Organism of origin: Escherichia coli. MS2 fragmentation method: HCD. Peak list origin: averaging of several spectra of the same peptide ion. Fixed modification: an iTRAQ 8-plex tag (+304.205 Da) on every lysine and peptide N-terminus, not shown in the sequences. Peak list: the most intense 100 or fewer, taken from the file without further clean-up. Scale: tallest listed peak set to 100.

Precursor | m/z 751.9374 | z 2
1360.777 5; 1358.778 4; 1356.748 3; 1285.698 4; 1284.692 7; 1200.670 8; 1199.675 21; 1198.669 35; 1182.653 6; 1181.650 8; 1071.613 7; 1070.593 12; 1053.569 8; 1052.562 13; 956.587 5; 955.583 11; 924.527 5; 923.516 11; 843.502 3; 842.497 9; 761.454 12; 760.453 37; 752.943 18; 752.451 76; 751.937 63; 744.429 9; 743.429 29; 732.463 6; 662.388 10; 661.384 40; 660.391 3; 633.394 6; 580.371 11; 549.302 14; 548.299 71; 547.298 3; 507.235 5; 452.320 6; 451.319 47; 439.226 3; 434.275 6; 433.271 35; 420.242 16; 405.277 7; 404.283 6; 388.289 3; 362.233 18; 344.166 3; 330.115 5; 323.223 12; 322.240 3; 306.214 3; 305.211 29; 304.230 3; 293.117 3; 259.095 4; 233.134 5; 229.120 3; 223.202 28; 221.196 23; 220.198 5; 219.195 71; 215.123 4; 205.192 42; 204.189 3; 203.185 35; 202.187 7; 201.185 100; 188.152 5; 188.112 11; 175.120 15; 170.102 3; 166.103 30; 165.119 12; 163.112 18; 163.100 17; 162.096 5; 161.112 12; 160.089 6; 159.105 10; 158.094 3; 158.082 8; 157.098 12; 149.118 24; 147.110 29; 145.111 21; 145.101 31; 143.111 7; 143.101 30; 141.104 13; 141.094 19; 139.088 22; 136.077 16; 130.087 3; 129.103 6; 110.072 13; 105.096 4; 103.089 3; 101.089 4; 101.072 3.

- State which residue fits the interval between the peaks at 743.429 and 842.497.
  Gap of 99.068 observed, consistent with residue mass 99.068 for valine (V).

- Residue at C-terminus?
  It is lysine (K).

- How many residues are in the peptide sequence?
  Number of residues: 7.

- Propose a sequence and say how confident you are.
  1) QDLVYEK	near certain

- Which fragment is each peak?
  101.072  Q immonium
136.077  Y immonium
305.211  tag ion
306.214  tag ion isotope
405.277  a1
433.271  b1
434.275  b1 isotope
451.319  y1
452.320  y1 isotope
548.299  b2
549.302  b2 isotope
580.371  y2
633.394  a3
661.384  b3
662.388  b3 isotope
732.463  a4
743.429  y3
744.429  y3 isotope
751.937  parent²⁺
752.451  parent²⁺ isotope
752.943  parent²⁺ 2nd isotope
760.453  b4
761.454  b4 isotope
842.497  y4
843.502  y4 isotope
923.516  b5
924.527  b5 isotope
955.583  y5
956.587  y5 isotope
1052.562  b6
1053.569  b6 isotope
1070.593  y6
1071.613  y6 isotope

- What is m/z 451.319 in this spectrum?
  The peak at m/z 451.319 is the ion y1, which here means the last residue (K), charge 1+.

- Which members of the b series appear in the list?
  b1, b2, b3, b4, b5 and b6.

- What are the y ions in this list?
  y1, y2, y3, y4, y5 and y6.

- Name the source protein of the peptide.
  NADH-quinone oxidoreductase subunit I (nuoI, P0AFD6), residues 128 to 134.